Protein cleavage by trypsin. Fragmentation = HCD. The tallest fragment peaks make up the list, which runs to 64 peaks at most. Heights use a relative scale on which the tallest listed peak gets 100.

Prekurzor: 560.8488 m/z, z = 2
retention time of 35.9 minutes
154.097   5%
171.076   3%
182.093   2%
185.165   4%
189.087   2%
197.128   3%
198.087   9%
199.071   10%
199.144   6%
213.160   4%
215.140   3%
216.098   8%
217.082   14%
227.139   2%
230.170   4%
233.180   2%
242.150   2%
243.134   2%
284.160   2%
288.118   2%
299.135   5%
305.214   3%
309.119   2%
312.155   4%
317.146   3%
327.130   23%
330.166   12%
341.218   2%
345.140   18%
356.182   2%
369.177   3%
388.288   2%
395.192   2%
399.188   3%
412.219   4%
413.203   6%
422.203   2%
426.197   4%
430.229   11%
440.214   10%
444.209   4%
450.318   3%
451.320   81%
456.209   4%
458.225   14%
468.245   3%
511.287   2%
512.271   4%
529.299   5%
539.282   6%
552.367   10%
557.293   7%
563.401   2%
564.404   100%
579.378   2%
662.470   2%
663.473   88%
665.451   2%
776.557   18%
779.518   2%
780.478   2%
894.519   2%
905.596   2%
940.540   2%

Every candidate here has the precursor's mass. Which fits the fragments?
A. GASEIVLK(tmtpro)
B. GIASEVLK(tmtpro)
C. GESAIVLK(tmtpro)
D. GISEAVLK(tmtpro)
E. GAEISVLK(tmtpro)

(A)

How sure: confident
Interpreted peaks: 185.165 internal IV-CO, 189.087 internal SE-CO, 198.087 b3-H2O, 199.071 internal SE-H2O, 213.160 internal IV, 215.140 internal EI-CO, 216.098 b3, 217.082 internal SE, 243.134 internal EI, 288.118 internal ASE, 305.214 cleaved tag, 312.155 internal SEI-H2O, 317.146 a4, 327.130 b4-H2O, 330.166 internal SEI, 345.140 b4, 430.229 a5, 440.214 b5-H2O, 451.320 y1, 458.225 b5, 529.299 a6, 539.282 b6-H2O, 557.293 b6, 564.404 y2, 663.473 y3, 776.557 y4, 905.596 y5